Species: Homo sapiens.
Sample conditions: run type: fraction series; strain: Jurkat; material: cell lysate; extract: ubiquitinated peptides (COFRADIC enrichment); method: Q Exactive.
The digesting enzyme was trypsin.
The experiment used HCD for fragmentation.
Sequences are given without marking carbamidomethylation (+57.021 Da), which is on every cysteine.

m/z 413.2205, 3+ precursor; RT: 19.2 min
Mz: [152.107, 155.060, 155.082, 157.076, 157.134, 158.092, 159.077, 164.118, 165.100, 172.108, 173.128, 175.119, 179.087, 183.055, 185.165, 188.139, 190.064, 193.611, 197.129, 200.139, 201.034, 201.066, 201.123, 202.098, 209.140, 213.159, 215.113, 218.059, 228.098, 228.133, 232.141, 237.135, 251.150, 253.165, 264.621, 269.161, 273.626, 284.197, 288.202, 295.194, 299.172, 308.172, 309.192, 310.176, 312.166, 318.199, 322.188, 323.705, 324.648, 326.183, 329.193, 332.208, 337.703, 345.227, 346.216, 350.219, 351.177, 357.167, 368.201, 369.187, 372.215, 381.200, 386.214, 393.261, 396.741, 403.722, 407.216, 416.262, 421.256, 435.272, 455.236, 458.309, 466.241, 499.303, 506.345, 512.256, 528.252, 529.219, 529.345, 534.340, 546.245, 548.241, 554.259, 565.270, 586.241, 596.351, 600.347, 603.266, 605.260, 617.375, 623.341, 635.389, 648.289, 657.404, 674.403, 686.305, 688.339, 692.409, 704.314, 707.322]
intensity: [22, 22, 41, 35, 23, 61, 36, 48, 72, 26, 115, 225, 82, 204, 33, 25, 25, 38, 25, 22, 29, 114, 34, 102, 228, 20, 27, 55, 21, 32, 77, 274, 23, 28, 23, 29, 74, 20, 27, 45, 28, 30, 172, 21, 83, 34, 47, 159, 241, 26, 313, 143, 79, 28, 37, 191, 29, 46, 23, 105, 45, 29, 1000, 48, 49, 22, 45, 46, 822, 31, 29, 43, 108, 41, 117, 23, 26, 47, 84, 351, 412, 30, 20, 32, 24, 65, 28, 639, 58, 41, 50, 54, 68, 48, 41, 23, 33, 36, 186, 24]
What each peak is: 175.119 y1, 232.141 y2, 329.193 y3, 165.100 y3(2+), 386.214 y4, 193.611 y4(2+), 546.245 y5, 273.626 y5(2+), 603.266 y6, 704.314 y7, 237.135 b2, 350.219 b3, 421.256 b4, 534.340 b5, 635.389 b6, 318.199 b6(2+), 692.409 b7, 455.236 b9(2+), 158.092 y1-NH3, 215.113 y2-NH3, 312.166 y3-NH3, 369.187 y4-NH3, 529.219 y5-NH3, 586.241 y6-NH3, 686.305 y7-H2O, 332.208 b3-H2O, 617.375 b6-H2O, 309.192 b6-H2O(2+), 674.403 b7-H2O, 337.703 b7-H2O(2+), 209.140 a2, 393.261 a4, 506.345 a5, 407.216 parent-H2O(3+), 155.082 internal GP, 159.077 internal TG, 185.165 internal VL-CO, 190.064 internal GC-CO, 213.159 internal VL, 218.059 internal GC, 284.197 internal VLA
Match: HVLALTGCGPGR (firm, 99%)
Molecular formula: C52H88N18O15S | Calculated monoisotopic mass: 1236.6397 Da | Backbone bonds with an ion: 10 of 11 | Organism: Homo sapiens | Neutral mass: 1236.640 Da | Residues the ladder does not order: H1-V2